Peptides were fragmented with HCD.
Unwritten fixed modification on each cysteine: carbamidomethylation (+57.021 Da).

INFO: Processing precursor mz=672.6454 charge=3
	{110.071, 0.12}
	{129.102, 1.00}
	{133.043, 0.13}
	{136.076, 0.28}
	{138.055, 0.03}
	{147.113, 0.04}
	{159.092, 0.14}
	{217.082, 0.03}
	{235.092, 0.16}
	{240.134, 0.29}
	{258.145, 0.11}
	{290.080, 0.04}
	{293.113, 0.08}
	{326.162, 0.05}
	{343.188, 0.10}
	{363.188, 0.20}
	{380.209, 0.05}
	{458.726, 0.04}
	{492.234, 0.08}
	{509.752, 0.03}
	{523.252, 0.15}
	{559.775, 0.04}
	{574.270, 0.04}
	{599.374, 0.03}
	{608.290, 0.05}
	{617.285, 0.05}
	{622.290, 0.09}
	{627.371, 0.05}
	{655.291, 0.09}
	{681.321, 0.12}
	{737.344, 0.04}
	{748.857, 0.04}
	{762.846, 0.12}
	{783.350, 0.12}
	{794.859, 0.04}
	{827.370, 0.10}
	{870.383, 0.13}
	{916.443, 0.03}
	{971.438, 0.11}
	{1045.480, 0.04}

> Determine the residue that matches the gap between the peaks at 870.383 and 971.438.
Measured gap 101.055 versus residue mass 101.048: a match to threonine (T).

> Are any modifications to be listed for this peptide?
No reportable modification.

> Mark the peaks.
235.092	y2
363.188	y3
492.234	y4
655.291	y5
783.350	y7
870.383	y8
971.438	y9
343.188	b2
627.371	b5
916.443	b7
458.726	b7^2+
1045.480	b8
523.252	b8^2+
617.285	b10^2+
681.321	b12^2+
762.846	b13^2+
827.370	b14^2+
217.082	y2-H2O
326.162	b2-NH3
608.290	b10-H2O^2+
599.374	a5
240.134	EK-H2O internal
258.145	EK internal
290.080	CE internal
293.113	YE internal
133.043	imm C(cam)
136.076	imm Y
159.092	imm W

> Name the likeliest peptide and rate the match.
WRKGVCEETSGAYEKTD
Match confidence: 0.99

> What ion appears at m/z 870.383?
At m/z 870.383: y8, corresponding to the last 8 residues (SGAYEKTD), charge 1+.

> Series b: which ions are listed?
b2, b5, b7, b8, b10, b12, b13 and b14.